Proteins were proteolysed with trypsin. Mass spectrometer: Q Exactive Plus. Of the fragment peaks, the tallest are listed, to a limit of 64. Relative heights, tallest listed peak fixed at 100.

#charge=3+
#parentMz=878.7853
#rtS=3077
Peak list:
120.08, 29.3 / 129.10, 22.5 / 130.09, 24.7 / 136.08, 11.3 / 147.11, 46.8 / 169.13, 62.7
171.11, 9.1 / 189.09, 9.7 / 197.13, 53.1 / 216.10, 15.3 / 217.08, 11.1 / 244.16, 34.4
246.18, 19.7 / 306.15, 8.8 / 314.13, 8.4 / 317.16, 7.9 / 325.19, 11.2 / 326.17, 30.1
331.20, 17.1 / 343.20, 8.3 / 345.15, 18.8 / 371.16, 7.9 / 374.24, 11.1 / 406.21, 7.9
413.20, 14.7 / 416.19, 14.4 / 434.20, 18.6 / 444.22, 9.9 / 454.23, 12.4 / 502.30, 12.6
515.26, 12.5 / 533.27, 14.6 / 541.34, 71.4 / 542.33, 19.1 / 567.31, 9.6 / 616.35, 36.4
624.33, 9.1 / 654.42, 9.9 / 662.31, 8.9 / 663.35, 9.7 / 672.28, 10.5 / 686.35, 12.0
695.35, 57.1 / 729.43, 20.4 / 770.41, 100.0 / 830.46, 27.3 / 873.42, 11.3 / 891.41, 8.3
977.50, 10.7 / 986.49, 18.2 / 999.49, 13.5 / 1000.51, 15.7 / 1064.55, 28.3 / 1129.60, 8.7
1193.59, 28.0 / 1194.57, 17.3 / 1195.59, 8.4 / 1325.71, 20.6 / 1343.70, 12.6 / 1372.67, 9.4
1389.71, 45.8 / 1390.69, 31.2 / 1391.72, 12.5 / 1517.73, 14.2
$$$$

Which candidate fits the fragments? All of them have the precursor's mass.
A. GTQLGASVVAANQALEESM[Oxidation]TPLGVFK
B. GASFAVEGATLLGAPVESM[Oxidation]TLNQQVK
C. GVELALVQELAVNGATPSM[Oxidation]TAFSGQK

Candidate B, GASFAVEGATLLGAPVESM[Oxidation]TLNQQVK. Matches among the b and y ions: 2 for A, 18 for B and 1 for C.

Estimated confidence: very high
Peak annotations: immonium F (120.08), y1-H2O (129.10), y1-NH3 (130.09), y1 (147.11), int PV-CO (169.13), int AV (171.11), int ES-CO (189.09), int PV (197.13), b3 (216.10), int ES (217.08), y2 (246.18), int ASF (306.15), int GAPV (325.19), int GATL (343.20), b4-H2O (345.15), int NQQ (371.16), y3 (374.24), a5 (406.21), b5-H2O (416.19), b5 (434.20), y4 (502.30), b6-H2O (515.26), b6 (533.27), y5 (616.35), b7 (662.31), y12-CH4SO^2 (663.35), y12-H2O^2 (686.35), y12^2 (695.35), y6 (729.43), y7 (830.46), b10-H2O (873.42), b10 (891.41), y8 (977.50), b11-H2O (986.49), y9 (1064.55), y10 (1193.59), y12-NH3 (1372.67), y12 (1389.71), y14 (1517.73)